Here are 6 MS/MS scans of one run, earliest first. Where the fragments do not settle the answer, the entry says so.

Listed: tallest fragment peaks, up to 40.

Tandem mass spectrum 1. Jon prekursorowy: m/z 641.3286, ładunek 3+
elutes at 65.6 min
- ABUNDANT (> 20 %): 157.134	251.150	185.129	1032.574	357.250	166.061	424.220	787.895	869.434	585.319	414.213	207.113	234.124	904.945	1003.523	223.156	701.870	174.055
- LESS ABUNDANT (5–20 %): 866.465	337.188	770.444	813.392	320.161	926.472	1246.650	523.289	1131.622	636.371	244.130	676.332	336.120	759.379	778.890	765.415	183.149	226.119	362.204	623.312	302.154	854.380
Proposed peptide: IAYGDGVDKHTELVSW[Trp->Kynurenin]K - fairly confident, 90%
Peak labels: a2 at 157.134, b2 at 185.129, int DK at 244.130, y2-NH3 at 320.161, int YGD at 336.120, y2 at 337.188, y3 at 424.220, y4 at 523.289, y5 at 636.371, b7 at 676.332, y12++ at 701.870, y13++ at 759.379, y6 at 765.415, y14-H2O++ at 778.890, y14++ at 787.895, y7 at 866.465, y15++ at 869.434, y16++ at 904.945, y8 at 1003.523, y9 at 1131.622, y10 at 1246.650

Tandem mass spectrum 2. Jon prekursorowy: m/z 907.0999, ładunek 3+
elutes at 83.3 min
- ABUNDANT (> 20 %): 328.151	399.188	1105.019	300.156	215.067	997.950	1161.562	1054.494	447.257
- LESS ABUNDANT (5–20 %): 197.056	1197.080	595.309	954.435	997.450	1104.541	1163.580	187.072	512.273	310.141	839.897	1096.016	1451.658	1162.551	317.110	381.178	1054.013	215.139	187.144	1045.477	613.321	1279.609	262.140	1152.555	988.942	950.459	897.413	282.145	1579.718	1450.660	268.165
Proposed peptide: [Acetyl]-DGLALTLSNDVQGDDGRPAYGDGKDK - tentative, 40%
Peak labels: a2 at 187.072, int LT-CO at 187.144, b2-H2O at 197.056, b2 at 215.067, int LT at 215.139, y2 at 262.140, a3 at 300.156, b3-H2O at 310.141, int SND at 317.110, b3 at 328.151, b4-H2O at 381.178, b4 at 399.188, y4 at 447.257, b5 at 512.273, b6-H2O at 595.309, b6 at 613.321, y9 at 950.459, y19-NH3++ at 988.942, y19++ at 997.450, y20-NH3++ at 1045.477, y11 at 1163.580, y14 at 1450.660

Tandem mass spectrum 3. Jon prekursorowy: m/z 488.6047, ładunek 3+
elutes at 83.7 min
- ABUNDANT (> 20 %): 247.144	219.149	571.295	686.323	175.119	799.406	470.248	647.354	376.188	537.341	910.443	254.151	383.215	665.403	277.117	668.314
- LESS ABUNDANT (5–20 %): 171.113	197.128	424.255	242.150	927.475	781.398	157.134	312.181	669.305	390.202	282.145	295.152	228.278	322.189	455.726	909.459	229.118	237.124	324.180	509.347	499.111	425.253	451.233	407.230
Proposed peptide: GLIS[Dehydrated]ALQLDTSAHR - fairly confident, 85%
Peak labels: b2 at 171.113, y1 at 175.119, int LD at 229.118, int LQ at 242.150, int IS[Dehydrated]A at 254.151, y2-NH3 at 295.152, y2 at 312.181, y3 at 383.215, b5 at 424.255, y8-NH3++ at 455.726, y4 at 470.248, a6 at 509.347, b6 at 537.341, y5 at 571.295, y12++ at 647.354, b7 at 665.403, y6-H2O at 668.314, y6-NH3 at 669.305, y6 at 686.323, y7-H2O at 781.398, y7 at 799.406, y8-H2O at 909.459, y8-NH3 at 910.443, y8 at 927.475

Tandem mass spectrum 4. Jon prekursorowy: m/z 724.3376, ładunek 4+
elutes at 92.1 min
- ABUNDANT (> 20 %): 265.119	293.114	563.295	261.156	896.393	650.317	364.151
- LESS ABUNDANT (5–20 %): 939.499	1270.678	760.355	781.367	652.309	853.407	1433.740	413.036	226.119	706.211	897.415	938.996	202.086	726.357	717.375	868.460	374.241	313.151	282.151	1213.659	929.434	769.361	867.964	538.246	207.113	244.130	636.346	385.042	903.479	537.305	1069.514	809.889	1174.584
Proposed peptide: AIVM[Oxidation]AH[Oxidation]APDHVEFSVSFQDMSPQYR - doubtful, 30%
Peak labels: y4++ at 282.151, int SPQ at 313.151, int EFS at 364.151, y4 at 563.295, b12++ at 652.309, b7 at 726.357, b14-H2O++ at 760.355, b14++ at 769.361, y6 at 781.367, b15-H2O++ at 809.889, b16-H2O++ at 853.407, y7 at 896.393

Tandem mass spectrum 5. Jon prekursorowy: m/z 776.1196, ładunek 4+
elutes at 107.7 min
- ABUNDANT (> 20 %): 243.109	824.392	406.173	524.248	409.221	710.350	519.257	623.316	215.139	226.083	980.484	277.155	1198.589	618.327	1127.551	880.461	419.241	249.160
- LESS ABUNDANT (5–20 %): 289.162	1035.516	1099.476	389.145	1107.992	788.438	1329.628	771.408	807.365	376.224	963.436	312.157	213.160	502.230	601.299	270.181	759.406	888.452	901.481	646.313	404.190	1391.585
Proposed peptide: NQYLVLGVGTNW[Trp->Kynurenin]NGDHMAFGVNSVDSFR - leaning, 80%
Peak labels: int LV at 213.160, b2-NH3 at 226.083, b2 at 243.109, int YL-CO at 249.160, int VLG at 270.181, int YL at 277.155, int YLV at 376.224, b3-NH3 at 389.145, y7-NH3++ at 404.190, b3 at 406.173, y3 at 409.221, b4-NH3 at 502.230, b4 at 519.257, y4 at 524.248, b5-NH3 at 601.299, b5 at 618.327, y5 at 623.316, y6 at 710.350, b7-NH3 at 771.408, b7 at 788.438, y7-NH3 at 807.365, y7 at 824.392, y9 at 980.484, y20-NH3++ at 1099.476, y20++ at 1107.992, y10 at 1127.551, y11 at 1198.589, y12 at 1329.628

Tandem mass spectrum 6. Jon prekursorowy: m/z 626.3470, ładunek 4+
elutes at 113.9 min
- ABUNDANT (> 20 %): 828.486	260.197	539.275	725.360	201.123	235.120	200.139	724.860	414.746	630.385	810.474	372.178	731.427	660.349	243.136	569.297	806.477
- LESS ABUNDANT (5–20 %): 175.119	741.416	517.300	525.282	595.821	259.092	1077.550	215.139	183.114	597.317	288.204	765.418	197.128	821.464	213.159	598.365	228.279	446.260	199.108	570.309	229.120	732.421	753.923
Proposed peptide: LTHK[Formyl]HDAFVLEEILPTLAADLK - tentative, 40%; or [Formyl]-LTHKHDAFVLEEILPTLAADLK - doubtful, 35%; or LT[Formyl]HKHDAFVLEEILPTLAADLK - doubtful, 5%
Peak labels for the leading candidate: b2-H2O at 197.128, int PT at 199.108, int DL-CO at 201.123, int VL at 213.159, b2 at 215.139, int DL at 229.120, int LE at 243.136, int EE at 259.092, y2 at 260.197, b6-NH3++ at 372.178, y8++ at 414.746, y4 at 446.260, y5 at 517.300, b9++ at 539.275, int PTLAAD at 569.297, b10++ at 595.821, y6 at 630.385, b11++ at 660.349, b12++ at 724.860, b12++ 13C at 725.360, y7 at 731.427, y8-H2O at 810.474, y8 at 828.486, b9 at 1077.550

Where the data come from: The sample originates from Bombyx mori. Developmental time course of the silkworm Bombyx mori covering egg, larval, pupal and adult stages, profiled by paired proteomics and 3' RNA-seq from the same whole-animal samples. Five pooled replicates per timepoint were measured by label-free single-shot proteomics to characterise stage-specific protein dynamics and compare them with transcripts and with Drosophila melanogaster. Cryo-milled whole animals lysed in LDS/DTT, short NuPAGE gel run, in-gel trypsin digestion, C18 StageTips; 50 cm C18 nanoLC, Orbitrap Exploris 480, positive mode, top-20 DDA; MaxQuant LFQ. Sample conditions: material: whole animal; time: egg, freshly laid (white); stage: egg. The peptides come from proteins digested with trypsin. Instrument = Orbitrap Exploris 480; fragmentation = HCD.